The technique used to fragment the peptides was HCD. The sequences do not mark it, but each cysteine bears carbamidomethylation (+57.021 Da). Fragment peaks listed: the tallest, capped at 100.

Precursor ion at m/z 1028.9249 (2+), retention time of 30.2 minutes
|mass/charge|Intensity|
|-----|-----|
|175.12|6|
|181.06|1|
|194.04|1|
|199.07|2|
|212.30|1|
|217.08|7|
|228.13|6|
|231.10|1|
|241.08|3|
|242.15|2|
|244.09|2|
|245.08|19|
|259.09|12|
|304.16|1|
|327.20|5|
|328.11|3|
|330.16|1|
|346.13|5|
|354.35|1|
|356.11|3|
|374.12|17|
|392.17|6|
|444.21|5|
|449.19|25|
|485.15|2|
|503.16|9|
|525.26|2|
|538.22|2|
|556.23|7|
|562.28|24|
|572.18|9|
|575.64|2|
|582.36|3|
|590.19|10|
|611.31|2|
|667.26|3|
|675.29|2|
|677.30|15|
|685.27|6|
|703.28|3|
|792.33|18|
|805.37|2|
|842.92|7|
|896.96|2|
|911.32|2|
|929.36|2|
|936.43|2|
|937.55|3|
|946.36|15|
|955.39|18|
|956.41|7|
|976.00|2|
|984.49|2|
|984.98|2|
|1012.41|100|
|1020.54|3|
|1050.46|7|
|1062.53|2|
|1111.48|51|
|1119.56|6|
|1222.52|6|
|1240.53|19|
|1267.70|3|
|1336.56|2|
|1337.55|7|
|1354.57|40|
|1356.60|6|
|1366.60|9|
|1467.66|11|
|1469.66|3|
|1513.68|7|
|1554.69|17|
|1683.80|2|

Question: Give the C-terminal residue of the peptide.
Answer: Arginine, symbol R.

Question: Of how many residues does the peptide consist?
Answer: Number of residues: 18.

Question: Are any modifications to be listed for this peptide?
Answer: Nope.

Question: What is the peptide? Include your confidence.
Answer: DEEESLNEVGYDDIGGCR
Estimated probability: 0.99
Close rivals: none close

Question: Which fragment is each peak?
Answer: 175.12: y1; 217.08: a2; 228.13: internal LN; 231.10: internal EE-CO; 241.08: internal EE-H2O; 244.09: internal NE; 245.08: b2; 259.09: internal EE; 330.16: internal ESL; 346.13: a3; 356.11: b3-H2O; 374.12: b3; 392.17: y3; 444.21: internal ESLN; 449.19: y4; 485.15: b4-H2O; 503.16: b4; 562.28: y5; 572.18: b5-H2O; 590.19: b5; 677.30: y6; 685.27: b6-H2O; 703.28: b6; 792.33: y7; 946.36: b8; 955.39: y8; 1012.41: y9; 1111.48: y10; 1222.52: y11-H2O; 1240.53: y11; 1336.56: y12-H2O; 1337.55: y12-NH3; 1354.57: y12; 1467.66: y13; 1554.69: y14

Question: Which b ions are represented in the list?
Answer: b2, b3, b4, b5, b6 and b8.

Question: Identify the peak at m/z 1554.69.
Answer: What appears at m/z 1554.69 is y14, namely the last 14 residues (SLNEVGYDDIGGCR), charge 1+.